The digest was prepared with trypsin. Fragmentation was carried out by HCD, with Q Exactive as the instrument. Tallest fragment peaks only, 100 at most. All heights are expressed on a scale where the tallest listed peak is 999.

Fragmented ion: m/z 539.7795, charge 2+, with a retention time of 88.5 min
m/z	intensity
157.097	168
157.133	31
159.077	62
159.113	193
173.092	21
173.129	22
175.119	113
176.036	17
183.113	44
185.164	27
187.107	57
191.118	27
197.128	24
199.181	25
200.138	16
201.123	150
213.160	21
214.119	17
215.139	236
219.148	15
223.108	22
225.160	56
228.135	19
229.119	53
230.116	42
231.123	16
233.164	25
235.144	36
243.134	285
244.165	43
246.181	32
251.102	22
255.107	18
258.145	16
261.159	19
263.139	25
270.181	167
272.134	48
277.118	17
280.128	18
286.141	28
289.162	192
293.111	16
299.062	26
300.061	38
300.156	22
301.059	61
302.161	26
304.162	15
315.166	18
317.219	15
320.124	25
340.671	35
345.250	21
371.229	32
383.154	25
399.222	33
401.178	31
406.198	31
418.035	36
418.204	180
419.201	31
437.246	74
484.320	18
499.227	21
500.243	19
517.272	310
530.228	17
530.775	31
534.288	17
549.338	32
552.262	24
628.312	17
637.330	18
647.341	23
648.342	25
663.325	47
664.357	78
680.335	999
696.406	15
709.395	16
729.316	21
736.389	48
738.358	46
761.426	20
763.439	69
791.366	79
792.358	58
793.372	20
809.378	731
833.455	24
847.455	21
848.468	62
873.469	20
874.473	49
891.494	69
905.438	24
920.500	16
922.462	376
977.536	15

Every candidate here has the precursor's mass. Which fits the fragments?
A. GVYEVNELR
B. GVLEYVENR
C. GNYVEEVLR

Answer: B

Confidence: confident
Ions assigned: 175.119 y1, 289.162 y2, 418.204 y3, 517.272 y4, 680.335 y5, 340.671 y5²⁺, 809.378 y6, 922.462 y7, 157.097 b2, 270.181 b3, 399.222 b4, 272.134 y2-NH3, 401.178 y3-NH3, 500.243 y4-NH3, 791.366 y6-H2O, 792.358 y6-NH3, 905.438 y7-NH3, 371.229 a4, 530.775 p-H2O²⁺, 185.164 internal VL-CO, 201.123 internal VE-CO, 213.160 internal VL, 215.139 internal LE-CO, 229.119 internal VE, 235.144 internal YV-CO, 243.134 internal LE, 263.139 internal YV, 293.111 internal EY, 406.198 internal LEY